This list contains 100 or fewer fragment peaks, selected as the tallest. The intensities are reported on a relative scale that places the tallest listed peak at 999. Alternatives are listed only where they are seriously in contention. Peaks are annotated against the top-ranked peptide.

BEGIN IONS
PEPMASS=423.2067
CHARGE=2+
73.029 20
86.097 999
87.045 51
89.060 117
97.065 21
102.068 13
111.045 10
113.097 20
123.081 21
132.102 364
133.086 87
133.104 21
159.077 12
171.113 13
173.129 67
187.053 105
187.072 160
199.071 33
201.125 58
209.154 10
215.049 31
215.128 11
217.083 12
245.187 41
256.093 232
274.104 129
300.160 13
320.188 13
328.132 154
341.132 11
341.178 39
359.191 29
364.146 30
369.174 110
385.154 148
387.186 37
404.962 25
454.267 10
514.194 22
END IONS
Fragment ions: 132.102 y1 +L, 245.187 y2 +L, 215.049 b2 +C(pyrocam)A, 328.132 b3 +L, 385.154 b4 +G, 514.194 b5 +E, 187.053 a2, 159.077 internal-GE-CO, 171.113 internal-LG, 173.129 internal-SL-CO, 187.072 internal-GE, 199.071 internal-ES-H2O, 201.125 internal-SL, 217.083 internal-ES, 256.093 internal-GES-H2O, 274.104 internal-GES, 387.186 internal-LGES, 86.097 imm L/I, 133.104 y1 iso1
Interpretation: C(pyrocam)ALGESLL
Confidence: 75%
Alternatives: none close
Observed mass: 844.399 Da

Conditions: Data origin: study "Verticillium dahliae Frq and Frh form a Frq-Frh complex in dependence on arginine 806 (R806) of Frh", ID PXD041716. Sample: Verticillium dahliae JR2. Recorded for this sample: strain: JR2; material: mycelium; medium: simulated xylem medium; time: 2 days; extract: GFP pull-down eluate. The proteins underwent trypsin digestion. The instrument used was Q Exactive HF. Processing: isotope clusters collapsed and converted to charge 1; other peaks left as measured.